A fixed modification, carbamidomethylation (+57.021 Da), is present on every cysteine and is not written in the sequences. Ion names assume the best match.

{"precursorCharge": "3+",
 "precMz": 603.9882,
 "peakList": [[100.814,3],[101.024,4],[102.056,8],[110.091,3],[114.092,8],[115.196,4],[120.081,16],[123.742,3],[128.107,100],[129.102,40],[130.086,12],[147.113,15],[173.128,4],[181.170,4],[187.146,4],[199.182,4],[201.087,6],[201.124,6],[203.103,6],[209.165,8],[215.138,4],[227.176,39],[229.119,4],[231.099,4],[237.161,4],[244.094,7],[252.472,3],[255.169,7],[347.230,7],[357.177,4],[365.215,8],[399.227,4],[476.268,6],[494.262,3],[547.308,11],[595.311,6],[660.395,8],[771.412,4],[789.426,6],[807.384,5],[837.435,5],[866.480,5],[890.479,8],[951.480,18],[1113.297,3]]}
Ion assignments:
* 147.11 = y1 +K
* 347.23 = y3 +SI
* 476.27 = y4 +E
* 547.31 = y5 +A
* 660.40 = y6 +L
* 789.43 = y7 +E
* 890.48 = y8 +T
* 807.38 = b7
* 129.10 = y1-H2O
* 130.09 = y1-NH3
* 771.41 = y7-H2O
* 102.06 = immonium E
* 120.08 = immonium F
Candidate sequences:
  IKFDESSLTELAESIK (confidence 99%)
Calculated mass: 1808.9408 Da; Error: +1.1 ppm; Explained intensity: 33%; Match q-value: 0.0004; Protein: ParB/RepB/Spo0J family partition protein (parB, Q7WWW7); Location: 75-90; Organism: Cupriavidus necator; Residues the ladder does not order: I1-S7, S14-I15

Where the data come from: This sample is of Cupriavidus necator H16 origin. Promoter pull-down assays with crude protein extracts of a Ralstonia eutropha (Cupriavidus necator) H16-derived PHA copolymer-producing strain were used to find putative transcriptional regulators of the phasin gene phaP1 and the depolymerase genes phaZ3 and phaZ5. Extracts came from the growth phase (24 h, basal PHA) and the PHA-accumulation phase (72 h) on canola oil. Experimental condition: strain: Re2058/pCB113 (derived from H16); material: promoter pull-down eluate from crude protein extract; medium: mineral salts medium with canola oil and urea; treatment: promoter DNA pull-down. Digested with trypsin. Measured on Q Exactive HF. Fragment m/z values are singly charged equivalents where a charge could be assigned, and as recorded otherwise.